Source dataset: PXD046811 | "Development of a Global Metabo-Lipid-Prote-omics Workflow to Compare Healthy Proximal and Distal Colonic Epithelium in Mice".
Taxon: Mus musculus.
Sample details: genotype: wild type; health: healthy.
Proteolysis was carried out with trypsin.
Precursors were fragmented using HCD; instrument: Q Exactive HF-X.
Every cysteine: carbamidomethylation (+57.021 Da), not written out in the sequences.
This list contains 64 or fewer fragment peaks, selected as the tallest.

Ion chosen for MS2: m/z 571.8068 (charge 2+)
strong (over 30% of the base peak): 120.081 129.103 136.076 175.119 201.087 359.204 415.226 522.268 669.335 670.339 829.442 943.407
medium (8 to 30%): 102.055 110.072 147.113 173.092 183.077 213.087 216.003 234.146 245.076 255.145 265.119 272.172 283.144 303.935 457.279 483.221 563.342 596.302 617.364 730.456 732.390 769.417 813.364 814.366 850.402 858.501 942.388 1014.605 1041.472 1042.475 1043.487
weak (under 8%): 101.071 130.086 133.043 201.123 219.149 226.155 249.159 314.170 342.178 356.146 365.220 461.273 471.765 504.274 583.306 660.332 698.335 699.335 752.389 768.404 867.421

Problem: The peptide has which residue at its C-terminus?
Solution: It is lysine (K).

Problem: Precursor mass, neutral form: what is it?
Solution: 1141.599 Da, found by subtracting 1.00728 from the m/z and multiplying the difference by 2.

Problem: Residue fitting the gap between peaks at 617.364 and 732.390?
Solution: Difference 115.026, in line with aspartate (D) (residue mass 115.027).

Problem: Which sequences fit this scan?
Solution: EALPDGVNISK
Match confidence: 0.99

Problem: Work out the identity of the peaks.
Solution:
102.055  a1
129.103  y1-H2O
130.086  y1-NH3
147.113  y1
173.092  a2
183.077  b2-H2O
201.087  b2
234.146  y2
314.170  b3
415.226  y8^2
461.273  y4
471.765  y9^2
483.221  int(PDGVN)
596.302  int(PDGVNI)
617.364  y6
732.390  y7
829.442  y8
Likely also present: KPEEVDDEVFYSPR/3 at m/z 570.61, with y1 175.119, b2 226.155, y2 272.172, y3 359.204, y4 522.268, b5 583.306, y5 669.335, b6 698.335, y6 768.404, b7 813.364, b9 1041.472